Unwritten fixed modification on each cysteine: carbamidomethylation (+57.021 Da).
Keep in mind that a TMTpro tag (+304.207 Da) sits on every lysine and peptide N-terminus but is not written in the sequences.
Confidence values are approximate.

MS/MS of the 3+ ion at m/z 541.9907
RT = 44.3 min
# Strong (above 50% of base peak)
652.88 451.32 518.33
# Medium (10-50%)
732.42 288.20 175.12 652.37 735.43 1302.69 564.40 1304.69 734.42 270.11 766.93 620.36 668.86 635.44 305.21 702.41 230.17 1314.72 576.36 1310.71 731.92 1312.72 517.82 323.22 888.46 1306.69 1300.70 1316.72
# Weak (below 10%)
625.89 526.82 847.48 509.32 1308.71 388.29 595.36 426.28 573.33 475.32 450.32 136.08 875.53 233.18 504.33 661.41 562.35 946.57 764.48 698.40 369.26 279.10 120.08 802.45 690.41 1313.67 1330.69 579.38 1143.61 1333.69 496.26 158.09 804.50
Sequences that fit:
1) SVELNPTQK | high
Chemical formula: C59[13C]14H124N14[15N]4O22
Calculated mass: 1622.9489 Da
Explained intensity: 14%
Precursor neutral mass: 1622.950 Da
Residues the ladder does not order: S1-E3, L4-N5, P6-T7
Peak assignments:
intact tag: 305.21
y1: 451.32
y2-17: 562.35
y2: 579.38
b3: 620.36
b5: 847.48

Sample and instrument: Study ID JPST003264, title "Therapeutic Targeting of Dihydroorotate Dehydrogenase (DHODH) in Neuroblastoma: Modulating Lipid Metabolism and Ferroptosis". The origin of the sample is Homo sapiens. The study tests whether the multi-kinase inhibitor Regorafenib acts through DHODH inhibition in neuroblastoma. Proteomes of SK-N-BE(2)C cells treated with Regorafenib or DMSO were compared with DHODH shRNA knockdown and LacZ control cells, three biological replicates each. All samples were multiplexed in one TMTpro 18-plex set and fractionated. The peptides result from digestion with trypsin. The mass spectrometer used was Orbitrap Fusion Lumos, with HCD as the fragmentation method.